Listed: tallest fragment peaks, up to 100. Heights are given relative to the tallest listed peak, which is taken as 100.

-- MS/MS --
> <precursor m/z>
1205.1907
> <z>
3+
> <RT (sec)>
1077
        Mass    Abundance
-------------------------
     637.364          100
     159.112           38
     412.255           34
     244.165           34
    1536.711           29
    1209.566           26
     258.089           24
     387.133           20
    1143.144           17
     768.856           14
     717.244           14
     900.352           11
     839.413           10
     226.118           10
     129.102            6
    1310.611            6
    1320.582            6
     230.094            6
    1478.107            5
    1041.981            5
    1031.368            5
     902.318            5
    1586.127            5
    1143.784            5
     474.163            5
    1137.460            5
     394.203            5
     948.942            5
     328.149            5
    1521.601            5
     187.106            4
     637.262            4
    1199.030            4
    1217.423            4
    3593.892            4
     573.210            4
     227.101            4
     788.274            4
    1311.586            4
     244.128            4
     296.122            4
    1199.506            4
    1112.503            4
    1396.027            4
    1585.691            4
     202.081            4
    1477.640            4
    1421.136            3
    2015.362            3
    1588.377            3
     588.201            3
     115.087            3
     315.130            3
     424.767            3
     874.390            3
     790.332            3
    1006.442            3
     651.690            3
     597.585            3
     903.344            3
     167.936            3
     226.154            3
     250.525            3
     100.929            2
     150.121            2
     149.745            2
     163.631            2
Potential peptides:
* SVPC(+57.02)ESNEANEANEAN(+0.98)KTMPETPTGDSDPQPAPK - 0.85
Mods: carbamidomethylation on C4 and deamidation on N16
Error: +1.0 ppm
Explained intensity: 81%
Bonds covered: 17 of 33
Source protein: Sperm protein associated with the nucleus on the X chromosome B1 (SPANXB1, Q9NS25)
Organism: Homo sapiens
Measured neutral mass: 3612.550 Da
Order not shown by the fragments: S1-V2, P3-C4, E5-S6, N7-E8, N10-E11, A12-E14, K17-M19, P20-E21, T24-D26, S27-D28, P29-Q30, P31-A32, P33-K34
Ions assigned: y1-H2O at 129.102, a2 at 159.112, b2 at 187.106, internal-SN at 202.081, internal-PQ at 226.118, y2-H2O at 226.154, internal-PE at 227.101, internal-PC(+57.02)-CO at 230.094, internal-N(+0.98)K at 244.128, y2 at 244.165, internal-PC(+57.02) at 258.089, internal-NEA at 315.130, internal-PET at 328.149, internal-PC(+57.02)E at 387.133, internal-PQPA at 394.203, y4 at 412.255, internal-PC(+57.02)ES at 474.163, internal-PTGDSD at 573.210, internal-PC(+57.02)ESN at 588.201, y6 at 637.364, internal-PC(+57.02)ESNE at 717.244, y15^2+ at 768.856, y8 at 839.413, b8 at 903.344, y18^2+ at 948.942, y19^2+ at 1006.442, y20^2+ at 1041.981, y11 at 1112.503, y32^3+ at 1143.144, y23^2+ at 1199.030, precursor-NH3^3+ at 1199.506, y12 at 1209.566, y13 at 1310.611, y25-H2O^2+ at 1311.586, y25^2+ at 1320.582, y28^2+ at 1477.640, y15 at 1536.711, y30^2+ at 1585.691

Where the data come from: Sample: Homo sapiens. Protease for the digest: trypsin. Fragmentation method: HCD.